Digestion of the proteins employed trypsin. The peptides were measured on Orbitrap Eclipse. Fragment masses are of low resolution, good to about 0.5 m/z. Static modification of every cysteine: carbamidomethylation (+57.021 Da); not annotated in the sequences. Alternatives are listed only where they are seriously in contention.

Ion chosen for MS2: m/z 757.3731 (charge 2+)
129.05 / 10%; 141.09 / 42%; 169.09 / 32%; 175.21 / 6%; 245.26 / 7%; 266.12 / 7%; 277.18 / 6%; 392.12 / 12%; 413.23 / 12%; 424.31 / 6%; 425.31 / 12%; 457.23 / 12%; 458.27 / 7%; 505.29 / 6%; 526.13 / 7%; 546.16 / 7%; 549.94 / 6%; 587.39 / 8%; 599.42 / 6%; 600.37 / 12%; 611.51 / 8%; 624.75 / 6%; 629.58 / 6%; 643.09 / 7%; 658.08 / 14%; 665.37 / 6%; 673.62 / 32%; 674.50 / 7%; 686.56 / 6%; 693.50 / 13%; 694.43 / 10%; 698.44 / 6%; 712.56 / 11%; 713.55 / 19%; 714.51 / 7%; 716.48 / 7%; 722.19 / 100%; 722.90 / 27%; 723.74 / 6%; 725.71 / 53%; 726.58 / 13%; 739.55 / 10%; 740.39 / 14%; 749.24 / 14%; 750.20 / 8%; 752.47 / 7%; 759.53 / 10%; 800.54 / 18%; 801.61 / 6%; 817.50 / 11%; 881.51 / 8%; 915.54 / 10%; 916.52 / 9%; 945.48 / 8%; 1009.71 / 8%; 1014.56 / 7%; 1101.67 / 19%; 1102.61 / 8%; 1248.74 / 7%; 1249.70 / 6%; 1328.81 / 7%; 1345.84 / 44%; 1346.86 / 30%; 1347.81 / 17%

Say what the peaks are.
129.05 (y1-H2O) | 141.09 (a2) | 169.09 (b2) | 266.12 (b3) | 413.23 (b4) | 457.23 (y4) | 599.42 (b6) | 673.62 (y12++) | 686.56 (y6) | 722.19 (y13++) | 749.24 (prec-NH3++) | 800.54 (y7) | 801.61 (y7 M+1) | 915.54 (y8) | 1014.56 (y9) | 1101.67 (y10) | 1102.61 (y10 M+1) | 1248.74 (y11) | 1249.70 (y11 M+1) | 1328.81 (y12-NH3) | 1345.84 (y12) | 1346.86 (y12 M+1)

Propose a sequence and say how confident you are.
APPFSVDNNDGRPK (confidence 99%)

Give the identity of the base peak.
Identity of m/z 722.19: y13++ - the last 13 residues (PPFSVDNNDGRPK), charge 2+.

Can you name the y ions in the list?
y4, y6, y7, y8, y9, y10, y11, y12 and y13.